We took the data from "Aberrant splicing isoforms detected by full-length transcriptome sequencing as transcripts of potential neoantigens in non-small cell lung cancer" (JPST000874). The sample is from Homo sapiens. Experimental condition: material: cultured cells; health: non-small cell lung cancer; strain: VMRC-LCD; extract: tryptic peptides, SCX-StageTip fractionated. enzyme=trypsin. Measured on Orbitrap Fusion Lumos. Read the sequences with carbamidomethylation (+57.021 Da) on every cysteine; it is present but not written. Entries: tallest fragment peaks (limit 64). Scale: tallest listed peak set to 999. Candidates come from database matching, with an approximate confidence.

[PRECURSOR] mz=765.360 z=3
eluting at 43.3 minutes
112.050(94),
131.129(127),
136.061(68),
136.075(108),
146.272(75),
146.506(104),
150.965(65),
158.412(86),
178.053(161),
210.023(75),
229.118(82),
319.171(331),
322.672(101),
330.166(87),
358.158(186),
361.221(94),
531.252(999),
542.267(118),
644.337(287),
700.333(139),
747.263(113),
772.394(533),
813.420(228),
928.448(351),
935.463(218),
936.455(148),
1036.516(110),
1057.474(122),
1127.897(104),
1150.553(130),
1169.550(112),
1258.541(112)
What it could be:
* ERQQSALDESNTYQLPDGSR: 99%
PTMs: none
Formula: C93H148N30O38
Matched intensity: 71%
Bond coverage: 12 of 19
Protein: Actin-like protein 8 (ACTL8, Q9H568)
Taxon: Homo sapiens
Precursor neutral mass: 2293.058 Da
Residues whose order the peaks leave open: E1-Q4, S5-A6, P16-D17, G18-R20
Ion assignments: {"imm. Y": 136.075, "int LD": 229.118, "y(3)": 319.171, "y(6)(2+)": 322.672, "int LDE": 358.158, "y(5)": 531.252, "b(4)": 542.267, "y(6)": 644.337, "b(6)": 700.333, "y(7)": 772.394, "b(7)": 813.420, "b(8)": 928.448, "y(8)": 935.463, "y(9)": 1036.516, "b(9)": 1057.474, "y(10)": 1150.553}